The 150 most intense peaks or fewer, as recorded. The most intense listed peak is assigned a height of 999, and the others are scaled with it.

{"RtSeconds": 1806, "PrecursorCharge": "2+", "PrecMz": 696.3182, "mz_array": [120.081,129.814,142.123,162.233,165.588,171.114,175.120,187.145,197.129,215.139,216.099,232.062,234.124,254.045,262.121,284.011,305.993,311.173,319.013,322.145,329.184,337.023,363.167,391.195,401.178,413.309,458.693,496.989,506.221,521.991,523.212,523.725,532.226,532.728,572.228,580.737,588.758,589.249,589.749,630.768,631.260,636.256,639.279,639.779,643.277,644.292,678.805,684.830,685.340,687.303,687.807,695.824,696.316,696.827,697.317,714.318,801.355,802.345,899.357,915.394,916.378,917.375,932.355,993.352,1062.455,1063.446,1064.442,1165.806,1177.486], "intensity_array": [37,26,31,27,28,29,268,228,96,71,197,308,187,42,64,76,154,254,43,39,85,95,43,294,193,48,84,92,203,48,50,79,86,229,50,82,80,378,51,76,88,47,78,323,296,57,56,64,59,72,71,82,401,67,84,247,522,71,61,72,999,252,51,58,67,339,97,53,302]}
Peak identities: y1 +R (175.120), y3 +TD (391.195), y4 +D (506.221), y5 +H (643.277), y6 +A (714.318), y7 +S (801.355), y7²⁺ (401.178), y8 +N[Deamidated] (916.378), y8²⁺ (458.693), y9 +F (1063.446), y9²⁺ (532.226), y10 +N (1177.486), y10²⁺ (589.249), b2 +IT (215.139), b3 +N (329.184), y8-NH3 (899.357), y10-NH3²⁺ (580.737), y11-H2O²⁺ (630.768), y11-NH3²⁺ (631.260), b2-H2O (197.129), b3-H2O (311.173), a2 (187.145), parent-H2O²⁺ (687.303), parent²⁺ (696.316), int TN (216.099), int NF-CO (234.124), int NF (262.121), int TNF (363.167), F immonium (120.081), y10²⁺+i (589.749), parent-H2O²⁺+i (687.807), y8+i (917.375), y9+i (1064.442)
Possible identities:
- ITNFN[Deamidated]SAHDTDR: 0.99
Modifications: deamidation on N5
Chemical formula: C57H86N18O23
Monoisotopic mass: 1390.6113 Da
Precursor mass error: +7.6 ppm
Bond coverage: 9 of 11
Source protein: Protein-glutamine gamma-glutamyltransferase E (TGM3, Q08188)
Residues: 294-305
Precursor neutral mass: 1390.622 Da
Residues whose order the peaks leave open: I1-T2, T10-D11

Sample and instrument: Organism: Homo sapiens. Spectra were acquired by HCD fragmentation.